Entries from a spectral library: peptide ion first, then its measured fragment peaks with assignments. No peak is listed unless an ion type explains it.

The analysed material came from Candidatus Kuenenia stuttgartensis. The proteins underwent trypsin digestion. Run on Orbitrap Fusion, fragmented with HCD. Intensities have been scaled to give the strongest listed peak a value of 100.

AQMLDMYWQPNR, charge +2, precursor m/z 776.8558
(136.076; 6) <imm Y>
(175.120; 10) <y1>
(183.077; 27) <b2-NH3>
(200.104; 99) <b2>
(331.145; 35) <b3>
(360.161; 15) <MLD internal>
(369.190; 12) <y3-NH3>
(386.217; 71) <y3>
(496.266; 6) <y4-H2O>
(497.249; 8) <y4-NH3>
(514.276; 30) <y4>
(700.356; 57) <y5>
(863.420; 54) <y6>
(994.461; 56) <y7>
(1109.488; 100) <y8>
(1222.573; 59) <y9>
(1353.614; 66) <y10>
Certainty: 99%

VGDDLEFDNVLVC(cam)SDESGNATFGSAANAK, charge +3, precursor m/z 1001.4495
(133.044; 13) <imm C(cam)>
(147.113; 21) <y1>
(218.151; 15) <y2>
(248.071; 11) <C(cam)S internal>
(260.108; 9) <VC(cam) internal>
(332.194; 32) <y3>
(345.088; 11) <C(cam)SD-H2O internal>
(363.099; 25) <C(cam)SD internal>
(387.153; 14) <b4>
(401.168; 9) <GDDL internal>
(403.232; 31) <y4>
(474.269; 28) <y5>
(492.142; 21) <C(cam)SDE internal>
(500.237; 10) <b5>
(561.302; 23) <y6>
(618.324; 90) <y7>
(629.281; 16) <b6>
(765.392; 80) <y8>
(776.349; 10) <b7>
(866.441; 100) <y9>
(891.377; 15) <b8>
(937.478; 47) <y10>
(988.394; 15) <b9-NH3>
(1005.420; 27) <b9>
(1051.521; 20) <y11>
(1086.477; 9) <b10-H2O>
(1087.465; 16) <b10-NH3>
(1091.518; 8) <y12-NH3>
(1104.489; 64) <b10>
(1108.543; 47) <y12>
(1195.575; 48) <y13>
(1200.548; 12) <b11-NH3>
(1217.574; 31) <b11>
(1316.644; 17) <b12>
(1324.619; 12) <y14>
(1439.649; 9) <y15>
(1526.679; 15) <y16>
(1686.709; 9) <y17>
Certainty: 99%

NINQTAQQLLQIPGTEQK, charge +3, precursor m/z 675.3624
(129.103; 6) <y1-H2O>
(147.114; 6) <y1>
(200.141; 83) <a2>
(228.136; 20) <b2>
(330.173; 9) <y6(2+)>
(385.174; 6) <PGTE internal>
(505.268; 11) <y4>
(513.234; 6) <PGTEQ internal>
(571.286; 5) <b5>
(641.329; 8) <y6-H2O>
(659.339; 100) <y6>
(770.383; 6) <b7>
(772.424; 19) <y7>
(881.415; 6) <b8-NH3>
(883.456; 13) <y8-NH3>
(898.442; 17) <b8>
(900.484; 11) <y8>
(994.499; 5) <b9-NH3>
(1011.527; 8) <b9>
(1013.569; 12) <y9>
Certainty: 99%